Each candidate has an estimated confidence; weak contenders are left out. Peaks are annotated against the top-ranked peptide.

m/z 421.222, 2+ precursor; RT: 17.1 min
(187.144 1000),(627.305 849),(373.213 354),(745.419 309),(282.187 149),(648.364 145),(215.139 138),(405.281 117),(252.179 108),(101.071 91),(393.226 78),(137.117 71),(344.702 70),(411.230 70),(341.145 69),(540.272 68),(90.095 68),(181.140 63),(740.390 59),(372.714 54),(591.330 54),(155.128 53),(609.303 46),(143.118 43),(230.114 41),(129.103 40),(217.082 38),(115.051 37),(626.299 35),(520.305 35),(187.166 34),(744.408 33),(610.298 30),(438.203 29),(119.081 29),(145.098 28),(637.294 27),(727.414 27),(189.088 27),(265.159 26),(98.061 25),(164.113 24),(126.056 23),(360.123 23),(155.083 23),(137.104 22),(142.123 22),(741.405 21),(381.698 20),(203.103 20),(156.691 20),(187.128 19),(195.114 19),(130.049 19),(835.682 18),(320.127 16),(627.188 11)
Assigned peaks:
m/z 181.140: y1 +R[+6.0201]
m/z 282.187: y2 +T
m/z 411.230: y3 +E
m/z 540.272: y4 +E
m/z 627.305: y5 +S
m/z 740.390: y6 +L
m/z 215.139: b2 +TL
m/z 164.113: y1-NH3
m/z 265.159: y2-NH3
m/z 187.144: a2
m/z 189.088: int. SE-CO
m/z 217.082: int. SE
Peptide call: TLSEETR[+6.0201] - very strong, 99%
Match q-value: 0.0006 | Neutral mass: 840.429 Da | Residues whose order the peaks leave open: none

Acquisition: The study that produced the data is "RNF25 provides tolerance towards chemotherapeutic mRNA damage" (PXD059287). The specimen is from Homo sapiens. enzyme=trypsin. Instrument = Q Exactive Plus; fragmentation = HCD.